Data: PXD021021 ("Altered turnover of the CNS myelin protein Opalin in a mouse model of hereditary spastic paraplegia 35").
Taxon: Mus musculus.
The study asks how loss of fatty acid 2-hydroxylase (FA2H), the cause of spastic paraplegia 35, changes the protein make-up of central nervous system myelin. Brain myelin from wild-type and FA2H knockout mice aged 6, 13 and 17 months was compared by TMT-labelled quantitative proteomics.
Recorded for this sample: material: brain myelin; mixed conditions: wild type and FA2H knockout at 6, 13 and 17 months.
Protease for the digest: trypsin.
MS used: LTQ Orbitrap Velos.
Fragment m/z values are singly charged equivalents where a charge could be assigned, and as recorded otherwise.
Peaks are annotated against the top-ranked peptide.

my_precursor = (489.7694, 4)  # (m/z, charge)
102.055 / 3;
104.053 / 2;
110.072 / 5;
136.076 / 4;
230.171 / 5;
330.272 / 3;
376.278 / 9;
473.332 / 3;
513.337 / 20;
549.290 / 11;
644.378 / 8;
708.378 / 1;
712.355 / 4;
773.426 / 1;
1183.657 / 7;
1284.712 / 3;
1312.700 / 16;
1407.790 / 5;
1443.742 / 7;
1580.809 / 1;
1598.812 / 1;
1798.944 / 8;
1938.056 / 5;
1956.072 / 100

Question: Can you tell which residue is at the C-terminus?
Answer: The residue is lysine (K).

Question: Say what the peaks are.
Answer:
mz,ion
376.278,y1+ +K[TMT6plex]
513.337,y2+ +H
644.378,y3+ +M
773.426,y4+ +E
1407.790,y7+ +YNK[TMT6plex]
549.290,b3+ +[TMT6plex]-FGD
712.355,b4+ +Y
1183.657,b6+ +NK[TMT6plex]
1312.700,b7+ +E
1443.742,b8+ +M
1580.809,b9+ +H
1284.712,a7+
1956.072,precursor+
102.055,imm E
104.053,imm M
110.072,imm H
136.076,imm Y
230.171,whole tag

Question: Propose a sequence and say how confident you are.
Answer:
1. [TMT6plex]-FGDYNK[TMT6plex]EMHK[TMT6plex] (confidence 99%)

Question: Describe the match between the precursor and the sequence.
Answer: By calculation the m/z is 489.7709, which means an error of -3.0 ppm.

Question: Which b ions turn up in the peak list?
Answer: b3, b4, b6, b7, b8 and b9.